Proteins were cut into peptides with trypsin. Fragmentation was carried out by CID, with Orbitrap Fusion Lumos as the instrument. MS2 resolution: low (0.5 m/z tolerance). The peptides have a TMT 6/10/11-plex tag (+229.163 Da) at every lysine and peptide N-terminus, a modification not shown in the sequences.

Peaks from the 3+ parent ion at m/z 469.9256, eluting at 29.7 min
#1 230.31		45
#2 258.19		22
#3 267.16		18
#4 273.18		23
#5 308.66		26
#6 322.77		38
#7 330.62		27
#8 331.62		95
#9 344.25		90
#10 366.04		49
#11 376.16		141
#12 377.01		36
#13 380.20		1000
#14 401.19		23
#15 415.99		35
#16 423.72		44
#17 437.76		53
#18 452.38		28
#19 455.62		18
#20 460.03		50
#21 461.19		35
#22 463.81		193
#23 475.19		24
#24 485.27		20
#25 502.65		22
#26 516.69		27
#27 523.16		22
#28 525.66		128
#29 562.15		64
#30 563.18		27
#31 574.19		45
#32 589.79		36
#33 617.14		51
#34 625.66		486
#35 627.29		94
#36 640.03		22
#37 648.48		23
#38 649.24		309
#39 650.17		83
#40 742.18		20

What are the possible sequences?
{"EREDSWK": "99%"}

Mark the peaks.
* 376.16 = y1
* 562.15 = y2
* 649.24 = y3
* 525.66 = y6(2+)
* 380.20 = b4(2+)
* 423.72 = b5(2+)
* 627.29 = b3-17
* 463.81 = prec-18(3+)
* 377.01 = y1 13C
* 563.18 = y2 13C
* 650.17 = y3 13C